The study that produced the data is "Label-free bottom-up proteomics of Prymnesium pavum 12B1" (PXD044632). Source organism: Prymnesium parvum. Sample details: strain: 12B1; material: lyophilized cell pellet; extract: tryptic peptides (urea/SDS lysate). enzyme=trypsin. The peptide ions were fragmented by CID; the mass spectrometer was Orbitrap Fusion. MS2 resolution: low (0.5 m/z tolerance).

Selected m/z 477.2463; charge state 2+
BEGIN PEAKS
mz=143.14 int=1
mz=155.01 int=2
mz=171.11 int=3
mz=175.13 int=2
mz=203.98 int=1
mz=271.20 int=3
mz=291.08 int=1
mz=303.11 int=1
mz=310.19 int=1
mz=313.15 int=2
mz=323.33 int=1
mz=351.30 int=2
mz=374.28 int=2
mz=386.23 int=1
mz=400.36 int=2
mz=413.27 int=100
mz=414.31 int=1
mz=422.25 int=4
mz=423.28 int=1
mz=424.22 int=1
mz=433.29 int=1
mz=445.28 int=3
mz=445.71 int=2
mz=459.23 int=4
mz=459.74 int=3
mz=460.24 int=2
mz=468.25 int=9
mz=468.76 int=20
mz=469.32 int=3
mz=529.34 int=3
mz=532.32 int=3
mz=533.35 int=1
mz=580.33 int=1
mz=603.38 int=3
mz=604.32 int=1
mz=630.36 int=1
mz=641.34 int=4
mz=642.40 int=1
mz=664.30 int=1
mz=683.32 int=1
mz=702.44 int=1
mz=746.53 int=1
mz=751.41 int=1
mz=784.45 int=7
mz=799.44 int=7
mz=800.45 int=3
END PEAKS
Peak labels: nothing assigned
Interpretation: no reliable match
Measured neutral mass: 952.478 Da